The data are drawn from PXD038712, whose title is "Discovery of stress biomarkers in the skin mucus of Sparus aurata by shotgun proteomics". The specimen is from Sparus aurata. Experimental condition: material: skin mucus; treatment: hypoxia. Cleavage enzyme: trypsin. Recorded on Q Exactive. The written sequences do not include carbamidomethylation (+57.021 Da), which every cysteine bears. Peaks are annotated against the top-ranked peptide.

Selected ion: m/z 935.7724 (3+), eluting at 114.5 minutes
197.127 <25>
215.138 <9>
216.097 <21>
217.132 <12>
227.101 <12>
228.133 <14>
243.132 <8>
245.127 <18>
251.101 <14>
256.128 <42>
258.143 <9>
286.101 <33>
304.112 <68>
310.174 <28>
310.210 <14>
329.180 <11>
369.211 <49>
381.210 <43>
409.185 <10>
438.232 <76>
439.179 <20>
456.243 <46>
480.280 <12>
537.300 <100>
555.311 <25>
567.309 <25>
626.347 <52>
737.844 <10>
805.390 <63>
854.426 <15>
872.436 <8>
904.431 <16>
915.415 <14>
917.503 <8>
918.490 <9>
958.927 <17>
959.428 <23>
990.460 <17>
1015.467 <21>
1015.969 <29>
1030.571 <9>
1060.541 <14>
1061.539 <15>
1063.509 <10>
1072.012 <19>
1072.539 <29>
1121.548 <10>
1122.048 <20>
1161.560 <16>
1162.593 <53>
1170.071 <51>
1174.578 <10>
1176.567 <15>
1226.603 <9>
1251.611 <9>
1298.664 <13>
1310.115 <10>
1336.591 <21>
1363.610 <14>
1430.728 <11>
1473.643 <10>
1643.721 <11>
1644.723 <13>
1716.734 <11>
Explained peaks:
304.112: b3
1170.071: y20++
286.101: b3-H2O
1015.969: y17++ isotope
959.428: y16++ isotope
1015.467: y17++
1336.591: y11
1122.048: y19++ isotope
1072.012: y18++
990.460: y8
958.927: y16++
1161.560: y20-NH3++
1176.567: y10
310.210: int. PVI
915.415: y15++
1716.734: y14
1473.643: y12
1121.548: y19++
1251.611: y21++
Hits:
* TSDYPVILSLENHCSVEQQEVMAR (confidence 90%)
Modified residues: only the fixed ones | Share of listed intensity explained: 29% | Bonds covered: 12 of 23 | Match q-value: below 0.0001 | Protein's organism: Sparus aurata